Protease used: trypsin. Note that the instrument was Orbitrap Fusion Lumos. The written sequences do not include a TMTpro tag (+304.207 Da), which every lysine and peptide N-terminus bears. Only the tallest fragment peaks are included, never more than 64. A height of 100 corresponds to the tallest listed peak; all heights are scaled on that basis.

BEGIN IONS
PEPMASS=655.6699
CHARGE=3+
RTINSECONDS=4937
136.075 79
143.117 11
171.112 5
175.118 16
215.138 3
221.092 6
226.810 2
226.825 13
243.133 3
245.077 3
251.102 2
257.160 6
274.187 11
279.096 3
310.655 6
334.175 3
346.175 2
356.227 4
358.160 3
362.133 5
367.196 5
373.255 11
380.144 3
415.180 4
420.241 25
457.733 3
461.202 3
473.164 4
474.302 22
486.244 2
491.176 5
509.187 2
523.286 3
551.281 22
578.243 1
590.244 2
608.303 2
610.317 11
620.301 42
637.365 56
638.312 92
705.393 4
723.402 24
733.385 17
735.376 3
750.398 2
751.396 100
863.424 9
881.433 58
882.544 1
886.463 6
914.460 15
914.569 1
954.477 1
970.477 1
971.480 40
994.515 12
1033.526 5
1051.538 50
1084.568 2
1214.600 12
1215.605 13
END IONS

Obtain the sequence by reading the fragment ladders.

The precursor is at m/z 655.6699, its charge is 3+, and its neutral mass is 1963.988 Da.

In the y series, reading runs from the C-terminus and begins at water plus a proton (19.018):
y1 175.118: +156.100 = R
y2 274.187: +99.069 = V
y3 373.255: +99.068 = V
y4 474.302: +101.047 = T
y5 637.365: +163.063 = Y
y7 881.433: +244.068 = a gap that may be D + E (this step gives no order)
y8 994.515: +113.082 = L/I
y9 1051.538: +57.023 = G
y10 1214.600: +163.062 = Y
The gap from the last y ion to the whole peptide (MH+) is 750.40, which corresponds to a stretch of undetermined residues

b ladder as read from the N-terminus, with a proton (1.007) as the base:
b1 420.241: +419.234 = D with the terminal +304.21
b2 551.281: +131.040 = M
b3 638.312: +87.031 = S
b4 751.396: +113.084 = L/I
b5 914.460: +163.064 = Y
b6 971.480: +57.020 = G
b7 1084.568: +113.088 = L/I

These singly charged ions give only part of the sequence: DMSLYGL[gap 244.068]YTVVR. L stands for leucine or isoleucine, which have the same mass.

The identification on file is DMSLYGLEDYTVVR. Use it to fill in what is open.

244.068 = ED (calculated 244.070)
Total: 1963.989 Da calculated, 1963.988 Da from the precursor.

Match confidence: firm
Matched peaks: y1 at 175.118; y2 at 274.187; y3 at 373.255; y4 at 474.302; y5 at 637.365; y7 at 881.433; y8 at 994.515; y9 at 1051.538; y10 at 1214.600; b1 at 420.241; b2 at 551.281; b3 at 638.312; b4 at 751.396; b5 at 914.460; b6 at 971.480; b7 at 1084.568; y2-NH3 at 257.160; y3-NH3 at 356.227; y7-H2O at 863.424; y9-H2O at 1033.526; b3-H2O at 620.301; b4-H2O at 733.385; a2 at 523.286; a3 at 610.317; a4 at 723.402; a5 at 886.463; GL-CO internal at 143.117; GL internal at 171.112; LE-CO internal at 215.138; YG internal at 221.092; LE internal at 243.133; ED internal at 245.077; DY-CO internal at 251.102; DY internal at 279.096; LYG internal at 334.175; LED internal at 358.160; DYT-H2O internal at 362.133; DYT internal at 380.144; GLED internal at 415.180; EDYT internal at 509.187; immonium Y at 136.075; y10 M+1 at 1215.605